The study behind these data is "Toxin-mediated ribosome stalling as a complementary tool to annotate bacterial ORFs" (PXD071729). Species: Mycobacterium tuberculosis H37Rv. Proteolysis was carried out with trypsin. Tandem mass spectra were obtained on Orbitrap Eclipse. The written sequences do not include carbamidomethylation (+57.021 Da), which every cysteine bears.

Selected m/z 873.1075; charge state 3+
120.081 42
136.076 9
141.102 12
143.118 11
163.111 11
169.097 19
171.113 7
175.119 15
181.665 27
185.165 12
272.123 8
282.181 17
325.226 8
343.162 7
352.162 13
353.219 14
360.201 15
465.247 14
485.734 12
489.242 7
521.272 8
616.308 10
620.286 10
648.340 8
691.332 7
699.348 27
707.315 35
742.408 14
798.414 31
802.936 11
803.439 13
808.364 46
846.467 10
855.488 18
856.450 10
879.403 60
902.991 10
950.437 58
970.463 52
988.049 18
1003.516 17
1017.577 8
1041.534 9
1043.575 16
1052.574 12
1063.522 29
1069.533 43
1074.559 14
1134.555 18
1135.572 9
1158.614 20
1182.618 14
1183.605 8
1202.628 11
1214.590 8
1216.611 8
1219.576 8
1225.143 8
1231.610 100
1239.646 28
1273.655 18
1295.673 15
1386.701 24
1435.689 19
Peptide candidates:
* VDHIYAVGDVIGFPALAATSMEQGR	confident
Molecular formula: C116H181N31O36S | Precursor error: +0.0 ppm | Matched intensity: 70% | Backbone bonds with an ion: 19 of 24 | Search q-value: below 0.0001 | Source protein: Probable soluble pyridine nucleotide transhydrogenase (sthA, P9WHH5) | Taxon: Mycobacterium tuberculosis | Precursor neutral mass: 2616.301 Da
Peak assignments: 120.081: imm F; 136.076: imm Y; 141.102: internal PA-CO; 143.118: internal AV-CO; 169.097: internal PA; 171.113: internal AV; 175.119: y1; 272.123: internal VGD; 282.181: internal PAL; 343.162: internal AVGD; 352.162: b3; 353.219: internal PALA; 360.201: y3; 465.247: b4; 485.734: b9^2+; 489.242: y4; 616.308: y12^2+; 620.286: y5; 699.348: b6; 707.315: y6; 798.414: b7; 808.364: y7; 879.403: y8; 950.437: y9; 970.463: b9; 1041.534: a10; 1063.522: y10; 1069.533: b10; 1134.555: y11; 1182.618: b11; 1214.590: y12-NH3; 1231.610: y12; 1239.646: b12; 1386.701: b13; 1435.689: y14